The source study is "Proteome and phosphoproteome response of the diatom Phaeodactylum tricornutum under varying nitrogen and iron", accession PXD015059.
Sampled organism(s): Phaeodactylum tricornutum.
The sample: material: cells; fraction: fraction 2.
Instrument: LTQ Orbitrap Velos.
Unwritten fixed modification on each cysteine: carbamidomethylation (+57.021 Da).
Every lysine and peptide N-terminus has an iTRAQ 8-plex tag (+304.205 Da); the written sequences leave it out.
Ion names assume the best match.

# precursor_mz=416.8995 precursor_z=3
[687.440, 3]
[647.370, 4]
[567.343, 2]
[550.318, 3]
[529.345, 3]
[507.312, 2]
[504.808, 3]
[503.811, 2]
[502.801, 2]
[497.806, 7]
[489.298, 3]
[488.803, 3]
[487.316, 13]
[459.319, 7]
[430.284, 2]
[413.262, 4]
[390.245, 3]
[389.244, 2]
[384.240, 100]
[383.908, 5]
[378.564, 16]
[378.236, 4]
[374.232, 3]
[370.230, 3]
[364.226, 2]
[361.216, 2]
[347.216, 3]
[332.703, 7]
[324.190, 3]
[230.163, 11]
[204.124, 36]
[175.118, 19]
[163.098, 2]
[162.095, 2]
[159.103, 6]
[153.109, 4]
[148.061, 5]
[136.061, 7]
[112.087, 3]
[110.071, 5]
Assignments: 384.240 [parent-H3PO4^3] | 175.118 [y1] | 487.316 [b2-H3PO4] | 332.703 [y5^2] | 110.071 [imm H] | 413.262 [y3-NH3] | 647.370 [y5-NH3] | 550.318 [y4-NH3] | 488.803 [b6-H3PO4^2] | 324.190 [y5-NH3^2] | 112.087 [imm R-NH3] | 489.298 [b6-H3PO4^2+i] | 430.284 [y3] | 567.343 [y4] | 361.216 [b4-H3PO4^2] | 389.244 [y6^2]
Top hit: S(+79.97)LPHVRR
Confidence: 0.99
Calculated mass: 1247.6807 Da
Explained intensity: 56%
Precursor neutral mass: 1247.677 Da
Stretches of unproven order: V5-R6